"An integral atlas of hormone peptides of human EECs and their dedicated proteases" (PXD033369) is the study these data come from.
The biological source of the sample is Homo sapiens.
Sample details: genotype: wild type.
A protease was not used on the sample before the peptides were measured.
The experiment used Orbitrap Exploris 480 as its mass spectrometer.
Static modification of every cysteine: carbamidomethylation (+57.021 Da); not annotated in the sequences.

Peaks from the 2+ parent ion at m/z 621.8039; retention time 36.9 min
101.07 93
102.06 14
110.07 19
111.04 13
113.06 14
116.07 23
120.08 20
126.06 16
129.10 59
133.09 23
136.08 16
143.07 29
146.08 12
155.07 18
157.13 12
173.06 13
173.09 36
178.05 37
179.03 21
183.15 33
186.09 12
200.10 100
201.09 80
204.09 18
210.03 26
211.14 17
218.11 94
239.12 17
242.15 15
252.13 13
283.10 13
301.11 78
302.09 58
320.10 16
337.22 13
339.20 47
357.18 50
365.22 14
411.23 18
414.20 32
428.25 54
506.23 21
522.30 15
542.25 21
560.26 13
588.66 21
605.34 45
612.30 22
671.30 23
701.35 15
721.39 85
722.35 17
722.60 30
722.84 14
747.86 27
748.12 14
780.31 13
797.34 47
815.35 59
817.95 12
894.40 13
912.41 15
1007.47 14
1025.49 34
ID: DGQLQEGSPIQA (0.99)
Theoretical neutral mass: 1241.5888 Da
Precursor error: +3.6 ppm
Cleavages seen: 8 of 11
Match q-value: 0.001
Precursor neutral mass: 1241.593 Da
Stretches of unproven order: D1-G2, G7-S8, Q11-A12
Labelled peaks: 101.07 [imm(Q)], 102.06 [imm(E)], 173.06 [b2], 200.10 [y2-H2O], 201.09 [y2-NH3], 218.11 [y2], 283.10 [b3-H2O], 301.11 [b3], 339.20 [int. PIQ], 411.23 [y4-NH3], 414.20 [b4], 428.25 [y4], 542.25 [b5], 671.30 [b6], 701.35 [y7], 797.34 [b8-H2O], 815.35 [b8], 894.40 [b9-H2O], 912.41 [b9], 1007.47 [b10-H2O], 1025.49 [b10]